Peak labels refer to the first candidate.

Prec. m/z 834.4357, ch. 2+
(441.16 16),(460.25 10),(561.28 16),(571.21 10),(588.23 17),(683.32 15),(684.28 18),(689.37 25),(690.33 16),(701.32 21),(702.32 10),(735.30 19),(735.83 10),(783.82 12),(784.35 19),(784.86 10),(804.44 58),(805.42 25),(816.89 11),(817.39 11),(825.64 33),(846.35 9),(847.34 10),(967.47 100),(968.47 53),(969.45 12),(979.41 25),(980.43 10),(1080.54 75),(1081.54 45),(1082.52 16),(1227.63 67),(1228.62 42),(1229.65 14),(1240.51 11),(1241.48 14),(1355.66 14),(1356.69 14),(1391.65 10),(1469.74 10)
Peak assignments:
967.47 y8
1080.54 y9
1227.63 y10
804.44 y7
968.47 y8 iso1
1081.54 y9 iso1
1228.62 y10 iso1
825.64 parent-18^2+
805.42 y7 iso1
689.37 y6
979.41 b8
701.32 b6
735.30 y12^2+
784.35 y13^2+
684.28 b6-17
588.23 b5
561.28 y5
441.16 b4
683.32 b6-18
1356.69 y11 iso1
1355.66 y11
1391.65 b12-17
460.25 y4
1469.74 y12
847.34 b7-17
980.43 b8 iso1
702.32 b6 iso1
571.21 b5-17
846.35 b7-18
Candidate: TPNQFLYDQTSIIK
Chance of being right: 99%
Other contenders: nothing close
Molecular formula: C76H118N18O24; Theoretical neutral mass: 1666.8566 Da; Mass error: +0.1 ppm; Explained intensity: 85%; Cleavages seen: 10 of 13; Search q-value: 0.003; Precursor neutral mass: 1666.857 Da; Order not fixed by the main ion series: S11-K14

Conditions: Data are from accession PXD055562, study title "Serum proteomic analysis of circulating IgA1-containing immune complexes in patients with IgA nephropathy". The sample: organism: Homo sapiens; material: blood serum; extract: polymeric IgA1 fraction. Protein cleavage by trypsin. The data come from LTQ Orbitrap Velos. Fragment tolerance: 0.5 m/z.